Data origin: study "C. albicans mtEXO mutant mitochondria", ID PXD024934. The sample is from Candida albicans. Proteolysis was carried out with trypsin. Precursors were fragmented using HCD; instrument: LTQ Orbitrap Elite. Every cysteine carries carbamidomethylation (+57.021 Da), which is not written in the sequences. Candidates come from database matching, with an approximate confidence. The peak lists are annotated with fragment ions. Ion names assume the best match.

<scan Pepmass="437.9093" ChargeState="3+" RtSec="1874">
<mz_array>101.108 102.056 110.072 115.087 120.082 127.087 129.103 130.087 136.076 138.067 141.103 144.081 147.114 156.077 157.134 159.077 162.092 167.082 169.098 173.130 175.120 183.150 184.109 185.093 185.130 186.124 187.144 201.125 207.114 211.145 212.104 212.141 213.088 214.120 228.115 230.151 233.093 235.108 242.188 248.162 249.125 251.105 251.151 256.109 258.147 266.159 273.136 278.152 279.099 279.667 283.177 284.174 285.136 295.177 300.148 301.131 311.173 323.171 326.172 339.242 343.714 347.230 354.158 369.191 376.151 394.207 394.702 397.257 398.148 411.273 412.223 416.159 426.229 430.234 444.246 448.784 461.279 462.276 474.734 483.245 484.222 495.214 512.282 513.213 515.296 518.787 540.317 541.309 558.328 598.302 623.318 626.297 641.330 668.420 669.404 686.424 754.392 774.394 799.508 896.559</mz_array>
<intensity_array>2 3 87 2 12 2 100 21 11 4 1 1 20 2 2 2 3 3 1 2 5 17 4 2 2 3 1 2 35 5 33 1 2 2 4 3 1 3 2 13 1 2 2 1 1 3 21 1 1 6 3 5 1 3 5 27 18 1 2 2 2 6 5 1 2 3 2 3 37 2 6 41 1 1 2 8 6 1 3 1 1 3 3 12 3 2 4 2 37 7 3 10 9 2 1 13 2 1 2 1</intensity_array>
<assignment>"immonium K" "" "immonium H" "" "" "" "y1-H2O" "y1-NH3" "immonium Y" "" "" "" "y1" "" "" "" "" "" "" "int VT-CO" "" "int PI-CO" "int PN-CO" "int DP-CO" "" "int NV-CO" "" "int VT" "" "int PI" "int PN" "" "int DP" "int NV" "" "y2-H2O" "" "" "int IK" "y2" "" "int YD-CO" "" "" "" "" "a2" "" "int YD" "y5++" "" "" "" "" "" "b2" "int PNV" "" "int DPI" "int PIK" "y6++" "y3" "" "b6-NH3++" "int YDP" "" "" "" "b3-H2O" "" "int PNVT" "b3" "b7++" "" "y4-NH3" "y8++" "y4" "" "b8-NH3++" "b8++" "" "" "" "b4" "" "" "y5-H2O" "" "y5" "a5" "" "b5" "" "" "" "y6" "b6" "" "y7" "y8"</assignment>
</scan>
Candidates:
* HYDPIKPNVTK 99%
Chemical formula: C60H94N16O17 | Monoisotopic mass: 1310.6983 Da | Mass error: +5.9 ppm | Intensity explained: 78% | Bonds covered: 9 of 10 | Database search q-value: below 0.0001 | From protein: Mitochondrial 37S ribosomal protein MRPS12 (CAALFM_C106070WA, Q5AA46) | Organism: Candida albicans | Precursor neutral mass: 1310.706 Da | Order taken from the database: H1-Y2